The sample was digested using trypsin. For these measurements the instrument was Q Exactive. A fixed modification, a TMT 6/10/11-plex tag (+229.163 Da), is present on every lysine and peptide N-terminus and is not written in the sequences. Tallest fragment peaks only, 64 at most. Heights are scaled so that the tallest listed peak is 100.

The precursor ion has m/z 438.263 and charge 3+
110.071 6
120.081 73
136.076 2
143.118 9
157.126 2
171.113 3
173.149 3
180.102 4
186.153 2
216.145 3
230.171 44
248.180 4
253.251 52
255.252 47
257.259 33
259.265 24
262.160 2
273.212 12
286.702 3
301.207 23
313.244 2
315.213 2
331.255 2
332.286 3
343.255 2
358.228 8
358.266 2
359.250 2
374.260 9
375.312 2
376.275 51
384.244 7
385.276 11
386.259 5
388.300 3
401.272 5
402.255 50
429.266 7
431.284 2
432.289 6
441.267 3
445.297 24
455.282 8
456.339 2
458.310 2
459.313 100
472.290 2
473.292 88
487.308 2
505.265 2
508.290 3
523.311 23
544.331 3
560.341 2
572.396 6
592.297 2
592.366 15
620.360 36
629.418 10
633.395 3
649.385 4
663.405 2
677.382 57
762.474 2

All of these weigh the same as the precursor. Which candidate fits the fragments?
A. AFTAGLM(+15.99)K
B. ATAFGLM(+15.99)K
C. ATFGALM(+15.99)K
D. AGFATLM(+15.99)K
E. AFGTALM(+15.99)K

B, namely ATAFGLM(+15.99)K. Matched b and y ions: 6 for A, 8 for B, 6 for C, 6 for D and 5 for E.

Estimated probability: 0.99
Peaks accounted for: immonium F 120.08, int. GL-28 143.12, int. GL 171.11, cleaved tag 230.17, y_2^2 262.16, a_1 273.21, b_1 301.21, y_1-18 358.27, y_1-17 359.25, a_2 374.26, y_1 376.28, b_2-18 384.24, b_2 402.26, a_3 445.30, b_3-18 455.28, y_2-64 459.31, b_3 473.29, y_2 523.31, y_3-64 572.40, a_4 592.37, b_4 620.36, y_4-64 629.42, a_5 649.39, b_5 677.38